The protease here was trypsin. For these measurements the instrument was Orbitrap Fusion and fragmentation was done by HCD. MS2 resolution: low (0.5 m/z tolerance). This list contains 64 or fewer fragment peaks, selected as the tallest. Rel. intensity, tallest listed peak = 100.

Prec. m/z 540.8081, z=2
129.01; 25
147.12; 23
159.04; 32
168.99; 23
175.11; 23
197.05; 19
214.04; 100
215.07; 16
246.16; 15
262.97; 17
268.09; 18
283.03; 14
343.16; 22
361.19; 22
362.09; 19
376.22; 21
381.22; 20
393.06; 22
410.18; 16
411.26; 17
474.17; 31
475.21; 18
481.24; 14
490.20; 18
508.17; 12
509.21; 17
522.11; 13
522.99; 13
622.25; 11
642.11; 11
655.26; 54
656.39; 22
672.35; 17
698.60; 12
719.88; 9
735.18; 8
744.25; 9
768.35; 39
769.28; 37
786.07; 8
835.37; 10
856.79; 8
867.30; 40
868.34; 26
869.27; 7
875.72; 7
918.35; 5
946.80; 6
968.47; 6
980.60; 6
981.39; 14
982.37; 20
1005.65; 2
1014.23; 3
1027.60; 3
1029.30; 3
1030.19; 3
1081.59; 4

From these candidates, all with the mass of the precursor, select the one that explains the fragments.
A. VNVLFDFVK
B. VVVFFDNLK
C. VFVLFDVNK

It's A: VNVLFDFVK. The number of matched b and y ions is 10 for A, 2 for B and 5 for C.

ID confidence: 0.99
Ions assigned:
  147.12 y1
  246.16 y2
  393.06 y3
  508.17 y4
  655.26 y5
  768.35 y6
  867.30 y7
  981.39 y8
  214.04 b2
  835.37 b7
  129.01 y1-H2O
  490.20 y4-H2O
  197.05 b2-NH3
  656.39 y5 isotope
  868.34 y7 isotope